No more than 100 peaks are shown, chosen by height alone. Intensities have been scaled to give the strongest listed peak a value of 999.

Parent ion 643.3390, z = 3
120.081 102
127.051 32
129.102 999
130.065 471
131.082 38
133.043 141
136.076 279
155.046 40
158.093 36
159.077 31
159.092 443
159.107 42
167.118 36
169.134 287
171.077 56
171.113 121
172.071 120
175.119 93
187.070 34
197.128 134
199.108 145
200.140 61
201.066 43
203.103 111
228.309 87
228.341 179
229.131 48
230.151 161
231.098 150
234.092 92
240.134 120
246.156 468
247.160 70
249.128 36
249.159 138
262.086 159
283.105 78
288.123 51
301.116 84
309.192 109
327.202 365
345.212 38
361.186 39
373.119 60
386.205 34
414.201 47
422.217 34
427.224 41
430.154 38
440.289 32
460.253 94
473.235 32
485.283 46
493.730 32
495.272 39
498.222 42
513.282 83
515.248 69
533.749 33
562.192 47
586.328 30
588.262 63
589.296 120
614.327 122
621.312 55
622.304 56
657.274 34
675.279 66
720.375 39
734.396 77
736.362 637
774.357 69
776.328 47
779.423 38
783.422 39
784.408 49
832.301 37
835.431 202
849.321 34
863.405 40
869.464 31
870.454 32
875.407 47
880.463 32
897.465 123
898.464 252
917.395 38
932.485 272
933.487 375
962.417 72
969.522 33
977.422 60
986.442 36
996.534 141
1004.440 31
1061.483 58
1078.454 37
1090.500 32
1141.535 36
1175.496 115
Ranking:
  YLAQHGLNVPVFEVDAR 99%
Formula: C88H134N24O25 | Intensity explained: 31% | Backbone bonds with an ion: 10 of 16 | Order not fixed by the main ion series: Y1-L7
Assigned peaks: F immonium (120.081) | Y immonium (136.076) | y(1)-NH3+ (158.093) | y(1)+ (175.119) | y(2)-NH3+ (229.131) | y(2)+ (246.156) | y(2)+ isotope (247.160) | a(2)+ (249.159) | internal-LNV (327.202) | y(3)+ (361.186) | internal-HGLN (422.217) | y(4)+ (460.253) | y(5)+ (589.296) | y(6)+ (736.362) | b(7)+ (783.422) | b(14)++ (784.408) | y(7)+ (835.431) | a(8)+ (869.464) | b(8)+ (897.465) | y(8)+ (932.485) | b(9)+ (996.534)

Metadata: Taxon: Kingella kingae PYKK081. Sample details: strain: KK03; genotype: wild type; material: purified type IV pili; medium: chocolate agar. Proteins were subjected to digestion with trypsin. The peptides were measured on Orbitrap Exploris 480.